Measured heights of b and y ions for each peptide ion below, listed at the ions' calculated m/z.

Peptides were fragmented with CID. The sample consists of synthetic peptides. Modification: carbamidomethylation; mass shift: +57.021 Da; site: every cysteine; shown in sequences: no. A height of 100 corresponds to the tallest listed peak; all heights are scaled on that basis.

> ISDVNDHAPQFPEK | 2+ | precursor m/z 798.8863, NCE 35
276.1554 1 y2+
316.1503 4 b3+
373.2082 38 y3+
415.2187 2 b4+
477.2456 3 y8++
520.2766 17 y4+
529.2617 2 b5+
534.7591 1 y9++
591.7805 9 y10++
641.3148 38 y11++
644.2886 7 b6+
648.3351 2 y5+
661.3122 1 b12++
698.8282 25 y12++
725.8335 3 b13++
742.3442 23 y13++
745.3879 100 y6+
781.3475 35 b7+
816.4250 37 y7+
852.3846 70 b8+
949.4374 3 b9+
953.4839 35 y8+
1068.5109 16 y9+
1077.4960 19 b10+
1182.5538 24 y10+
1224.5643 70 b11+
1281.6222 2 y11+
1396.6492 2 y12+
1450.6598 8 b13+

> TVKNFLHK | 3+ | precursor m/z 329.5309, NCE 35
142.5895 2 y2++
147.1128 11 y1+
199.1315 3 y3++
201.1234 25 b2+
222.1343 2 b4++
272.6657 17 y4++
284.1717 22 y2+
295.6685 6 b5++
352.2105 3 b6++
393.7347 100 y6++
397.2558 14 y3+
420.7400 16 b7++
443.2613 33 b4+
544.3242 4 y4+
590.3297 9 b5+
658.3671 6 y5+
703.4138 1 b6+

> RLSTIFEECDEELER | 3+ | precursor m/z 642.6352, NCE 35
270.1924 3 b2+
286.1818 4 b5++
304.1616 36 y2+
338.1690 3 y5++
357.2245 3 b3+
359.7159 7 b6++
395.6825 5 y6++
417.2456 37 y3+
424.2372 16 b7++
458.2722 6 b4+
475.6978 39 y7++
488.7585 38 b8++
540.2191 33 y8++
546.2882 34 y4+
568.7739 37 b9++
571.3562 63 b5+
604.7404 18 y9++
626.2874 35 b10++
675.3308 23 y5+
678.2747 26 y10++
690.8087 46 b11++
718.4246 34 b6+
734.8167 2 y11++
755.3300 59 b12++
785.3405 3 y12++
790.3577 48 y6+
811.8719 72 b13++
847.4672 35 b7+
876.3932 100 b14++
950.3884 47 y7+
976.5098 24 b8+
1079.4310 19 y8+
1136.5405 3 b9+
1208.4736 6 y9+
1251.5674 3 b10+

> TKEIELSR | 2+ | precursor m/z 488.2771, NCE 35
175.1190 5 y1+
230.1499 24 b2+
262.1510 4 y2+
359.1925 17 b3+
375.2350 10 y3+
437.7533 11 y7++
472.2766 11 b4+
504.2776 19 y4+
601.3192 4 b5+
617.3617 40 y5+
714.4033 3 b6+
746.4043 100 y6+
801.4352 5 b7+

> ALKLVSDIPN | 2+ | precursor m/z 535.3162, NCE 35
185.1284 2 b2+
230.1135 57 y2+
313.2234 2 b3+
343.1976 13 y3+
426.3075 3 b4+
443.2556 3 y8++
458.2245 2 y4+
469.2895 8 b9++
499.7977 3 y9++
525.3759 30 b5+
545.2566 13 y5+
612.4079 5 b6+
644.3250 3 y6+
727.4349 19 b7+
757.4091 7 y7+
840.5189 100 b8+
885.5040 5 y8+

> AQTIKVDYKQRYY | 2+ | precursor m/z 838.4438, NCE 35
301.1506 9 b3+
414.2347 7 b4+
501.2456 18 y3+
524.2953 2 b9++
542.3297 4 b5+
629.3042 34 y4+
631.8300 23 y9++
641.3981 29 b6+
666.3751 21 b11++
688.3721 36 y10++
738.8959 30 y11++
747.9068 30 b12++
756.4250 80 b7+
757.3992 61 y5+
802.9252 14 y12++
919.4883 11 b8+
920.4625 100 y6+
1035.4894 70 y7+
1047.5834 12 b9+
1134.5579 59 y8+
1175.6418 7 b10+
1262.6528 45 y9+
1331.7430 5 b11+
1375.7368 5 y10+
1476.7845 7 y11+